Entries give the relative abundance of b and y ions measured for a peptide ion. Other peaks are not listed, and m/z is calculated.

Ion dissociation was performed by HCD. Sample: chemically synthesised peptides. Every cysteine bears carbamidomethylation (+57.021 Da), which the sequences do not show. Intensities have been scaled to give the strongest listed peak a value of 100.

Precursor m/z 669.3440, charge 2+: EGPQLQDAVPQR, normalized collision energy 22
```
mass:1208.638; abundance:1; ion:y11
mass:1163.569; abundance:1; ion:b11
mass:1054.564; abundance:1; ion:y9
mass:938.458; abundance:29; ion:b9
mass:926.505; abundance:11; ion:y8
mass:839.389; abundance:3; ion:b8
mass:813.421; abundance:29; ion:y7
mass:768.352; abundance:2; ion:b7
mass:685.363; abundance:16; ion:y6
mass:653.325; abundance:4; ion:b6
mass:604.823; abundance:3; ion:y11++
mass:576.312; abundance:31; ion:y10++
mass:570.336; abundance:7; ion:y5
mass:525.267; abundance:8; ion:b5
mass:499.299; abundance:9; ion:y4
mass:412.183; abundance:3; ion:b4
mass:400.230; abundance:100; ion:y3
mass:303.178; abundance:1; ion:y2
mass:187.071; abundance:1; ion:b2
mass:175.119; abundance:2; ion:y1
```

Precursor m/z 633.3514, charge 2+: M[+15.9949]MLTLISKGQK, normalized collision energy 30
```
mass:1119.590; abundance:8; ion:b10
mass:1118.660; abundance:8; ion:y10
mass:987.620; abundance:54; ion:y9
mass:874.536; abundance:100; ion:y8
mass:773.488; abundance:43; ion:y7
mass:719.383; abundance:3; ion:b6
mass:660.404; abundance:38; ion:y6
mass:606.299; abundance:7; ion:b5
mass:547.320; abundance:37; ion:y5
mass:494.314; abundance:10; ion:y9++
mass:493.215; abundance:12; ion:b4
mass:460.288; abundance:8; ion:y4
mass:392.167; abundance:59; ion:b3
mass:332.193; abundance:13; ion:y3
mass:279.083; abundance:60; ion:b2
mass:147.113; abundance:18; ion:y1
```

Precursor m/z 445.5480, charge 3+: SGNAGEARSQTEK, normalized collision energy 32
```
mass:1005.496; abundance:18; ion:y9
mass:948.474; abundance:4; ion:y8
mass:819.432; abundance:12; ion:y7
mass:624.302; abundance:50; ion:y12++
mass:595.792; abundance:63; ion:y11++
mass:592.294; abundance:5; ion:y5
mass:538.770; abundance:100; ion:y10++
mass:503.252; abundance:95; ion:y9++
mass:474.741; abundance:14; ion:y8++
mass:410.220; abundance:44; ion:y7++
mass:377.203; abundance:11; ion:y3
mass:374.701; abundance:4; ion:y6++
mass:330.141; abundance:4; ion:b4
mass:276.155; abundance:9; ion:y2
mass:259.104; abundance:23; ion:b3
mass:147.113; abundance:44; ion:y1
mass:145.061; abundance:40; ion:b2
```

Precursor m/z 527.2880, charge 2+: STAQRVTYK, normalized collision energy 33
```
mass:966.537; abundance:3; ion:y8
mass:865.489; abundance:51; ion:y7
mass:794.452; abundance:29; ion:y6
mass:744.400; abundance:33; ion:b7
mass:666.393; abundance:9; ion:y5
mass:643.352; abundance:11; ion:b6
mass:544.284; abundance:13; ion:b5
mass:510.292; abundance:4; ion:y4
mass:483.772; abundance:17; ion:y8++
mass:433.248; abundance:16; ion:y7++
mass:411.224; abundance:8; ion:y3
mass:397.730; abundance:2; ion:y6++
mass:388.183; abundance:2; ion:b4
mass:372.704; abundance:3; ion:b7++
mass:310.176; abundance:23; ion:y2
mass:272.646; abundance:3; ion:b5++
mass:189.087; abundance:16; ion:b2
mass:147.113; abundance:100; ion:y1
```

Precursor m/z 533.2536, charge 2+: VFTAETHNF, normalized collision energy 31
```
mass:966.432; abundance:18; ion:y8
mass:900.421; abundance:5; ion:b8
mass:819.363; abundance:100; ion:y7
mass:718.315; abundance:42; ion:y6
mass:647.278; abundance:25; ion:y5
mass:518.236; abundance:29; ion:y4
mass:450.714; abundance:6; ion:b8++
mass:417.188; abundance:42; ion:y3
mass:348.192; abundance:9; ion:b3
mass:280.129; abundance:8; ion:y2
mass:247.144; abundance:50; ion:b2
mass:166.086; abundance:49; ion:y1
```

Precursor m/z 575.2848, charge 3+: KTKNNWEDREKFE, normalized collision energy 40
```
mass:1366.602; abundance:5; ion:y10
mass:1301.623; abundance:5; ion:b10
mass:1252.559; abundance:13; ion:y9
mass:1138.516; abundance:21; ion:y8
mass:1016.480; abundance:2; ion:b8
mass:952.437; abundance:40; ion:y7
mass:823.394; abundance:34; ion:y6
mass:798.376; abundance:12; ion:y12++
mass:747.852; abundance:14; ion:y11++
mass:715.363; abundance:14; ion:b11++
mass:708.367; abundance:29; ion:y5
mass:683.805; abundance:11; ion:y10++
mass:651.315; abundance:15; ion:b10++
mass:626.783; abundance:6; ion:y9++
mass:586.794; abundance:2; ion:b9++
mass:586.331; abundance:5; ion:b5
mass:569.762; abundance:6; ion:y8++
mass:552.266; abundance:9; ion:y4
mass:476.722; abundance:1; ion:y7++
mass:472.288; abundance:3; ion:b4
mass:423.224; abundance:11; ion:y3
mass:412.201; abundance:11; ion:y6++
mass:386.709; abundance:1; ion:b6++
mass:358.245; abundance:6; ion:b3
mass:354.687; abundance:7; ion:y5++
mass:295.129; abundance:69; ion:y2
mass:230.150; abundance:64; ion:b2
mass:148.060; abundance:100; ion:y1
```

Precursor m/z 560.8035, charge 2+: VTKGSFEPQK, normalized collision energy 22
```
mass:1021.531; abundance:2; ion:y9
mass:974.494; abundance:8; ion:b9
mass:920.484; abundance:20; ion:y8
mass:846.436; abundance:1; ion:b8
mass:792.389; abundance:53; ion:y7
mass:749.383; abundance:20; ion:b7
mass:735.367; abundance:9; ion:y6
mass:648.335; abundance:6; ion:y5
mass:620.340; abundance:3; ion:b6
mass:511.269; abundance:45; ion:y9++
mass:501.267; abundance:4; ion:y4
mass:487.751; abundance:2; ion:b9++
mass:473.272; abundance:4; ion:b5
mass:460.745; abundance:100; ion:y8++
mass:423.721; abundance:1; ion:b8++
mass:386.240; abundance:4; ion:b4
mass:372.224; abundance:29; ion:y3
mass:329.218; abundance:10; ion:b3
mass:275.171; abundance:1; ion:y2
mass:201.123; abundance:13; ion:b2
mass:147.113; abundance:8; ion:y1
```